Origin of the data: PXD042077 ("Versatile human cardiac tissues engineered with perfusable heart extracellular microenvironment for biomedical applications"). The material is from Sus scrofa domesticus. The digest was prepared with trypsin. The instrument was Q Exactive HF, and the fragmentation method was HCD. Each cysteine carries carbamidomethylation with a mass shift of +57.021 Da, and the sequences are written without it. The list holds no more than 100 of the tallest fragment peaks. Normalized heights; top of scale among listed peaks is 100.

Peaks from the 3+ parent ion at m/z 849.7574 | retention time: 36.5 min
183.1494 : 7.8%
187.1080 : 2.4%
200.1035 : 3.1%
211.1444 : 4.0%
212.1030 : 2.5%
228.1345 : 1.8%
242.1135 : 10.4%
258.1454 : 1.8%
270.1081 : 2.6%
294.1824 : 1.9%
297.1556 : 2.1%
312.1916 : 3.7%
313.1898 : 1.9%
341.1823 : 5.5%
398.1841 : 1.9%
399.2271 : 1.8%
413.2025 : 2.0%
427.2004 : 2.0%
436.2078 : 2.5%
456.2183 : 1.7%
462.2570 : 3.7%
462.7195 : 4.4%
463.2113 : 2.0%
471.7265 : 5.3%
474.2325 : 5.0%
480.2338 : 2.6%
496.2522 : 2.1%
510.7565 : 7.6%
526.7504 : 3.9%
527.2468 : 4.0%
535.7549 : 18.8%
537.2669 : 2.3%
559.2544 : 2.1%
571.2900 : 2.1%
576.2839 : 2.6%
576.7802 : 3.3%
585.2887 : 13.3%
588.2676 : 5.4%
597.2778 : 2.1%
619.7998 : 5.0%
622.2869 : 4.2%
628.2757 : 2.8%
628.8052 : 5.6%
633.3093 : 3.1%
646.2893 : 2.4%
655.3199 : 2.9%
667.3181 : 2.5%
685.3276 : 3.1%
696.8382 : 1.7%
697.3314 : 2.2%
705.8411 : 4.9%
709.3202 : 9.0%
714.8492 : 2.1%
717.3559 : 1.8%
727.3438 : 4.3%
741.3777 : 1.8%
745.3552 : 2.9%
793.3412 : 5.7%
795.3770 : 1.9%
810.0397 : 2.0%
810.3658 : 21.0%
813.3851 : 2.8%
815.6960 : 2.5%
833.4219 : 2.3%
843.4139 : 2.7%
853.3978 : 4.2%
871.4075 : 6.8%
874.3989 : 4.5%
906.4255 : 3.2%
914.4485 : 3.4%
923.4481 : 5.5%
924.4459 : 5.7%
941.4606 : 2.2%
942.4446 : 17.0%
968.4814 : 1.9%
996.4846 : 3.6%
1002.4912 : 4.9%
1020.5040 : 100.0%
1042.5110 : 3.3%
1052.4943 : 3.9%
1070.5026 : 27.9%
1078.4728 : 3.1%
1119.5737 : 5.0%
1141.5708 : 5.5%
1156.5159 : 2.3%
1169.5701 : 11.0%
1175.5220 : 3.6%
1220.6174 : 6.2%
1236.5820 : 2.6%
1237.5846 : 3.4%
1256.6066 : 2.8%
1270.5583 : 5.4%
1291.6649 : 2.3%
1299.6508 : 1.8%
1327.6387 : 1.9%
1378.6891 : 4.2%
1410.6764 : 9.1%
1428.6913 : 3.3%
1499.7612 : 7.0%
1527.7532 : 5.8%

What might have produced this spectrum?
ETSRPNWAQVSATVPITSCSVEK, very strong

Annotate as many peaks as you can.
[(462.2570, "y4"), (622.2869, "y5"), (709.3202, "y6"), (810.3658, "y7"), (923.4481, "y8"), (1020.5040, "y9"), (510.7565, "y9²⁺"), (1119.5737, "y10"), (1220.6174, "y11"), (1291.6649, "y12"), (1378.6891, "y13"), (474.2325, "b4"), (571.2900, "b5"), (685.3276, "b6"), (871.4075, "b7"), (436.2078, "b7²⁺"), (942.4446, "b8"), (471.7265, "b8²⁺"), (1070.5026, "b9"), (535.7549, "b9²⁺"), (1169.5701, "b10"), (585.2887, "b10²⁺"), (1256.6066, "b11"), (628.8052, "b11²⁺"), (1327.6387, "b12"), (1428.6913, "b13"), (714.8492, "b13²⁺"), (1527.7532, "b14"), (258.1454, "y2-H2O"), (793.3412, "y7-NH3"), (906.4255, "y8-NH3"), (1002.4912, "y9-H2O"), (456.2183, "b4-H2O"), (667.3181, "b6-H2O"), (853.3978, "b7-H2O"), (427.2004, "b7-H2O²⁺"), (462.7195, "b8-H2O²⁺"), (463.2113, "b8-NH3²⁺"), (1052.4943, "b9-H2O"), (526.7504, "b9-H2O²⁺"), (527.2468, "b9-NH3²⁺"), (576.2839, "b10-H2O²⁺"), (576.7802, "b10-NH3²⁺"), (619.7998, "b11-H2O²⁺"), (655.3199, "b12-H2O²⁺"), (1410.6764, "b13-H2O"), (705.8411, "b13-H2O²⁺"), (843.4139, "a7"), (914.4485, "a8"), (1042.5110, "a9"), (1141.5708, "a10"), (1299.6508, "a12"), (1499.7612, "a14"), (183.1494, "internal PI-CO"), (187.1080, "internal VS"), (200.1035, "internal AQ"), (211.1444, "internal PI"), (212.1030, "internal PN"), (228.1345, "internal QV"), (294.1824, "internal PIT-H2O"), (312.1916, "internal PIT"), (398.1841, "internal PNW"), (399.2271, "internal PITS"), (559.2544, "internal PITSC"), (597.2778, "internal PNWAQ"), (646.2893, "internal PITSCS"), (924.4459, "y8 M+1")]

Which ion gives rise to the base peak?
The peak at m/z 1020.5040 is y9: the last 9 residues (PITSCSVEK), charge 1+.

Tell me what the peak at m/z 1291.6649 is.
The m/z 1291.6649 peak is y12, meaning the last 12 residues (ATVPITSCSVEK), charge 1+.

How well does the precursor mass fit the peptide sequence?
From the calculated m/z, 849.7551, an error of +2.7 ppm follows.

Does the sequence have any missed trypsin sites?
None present.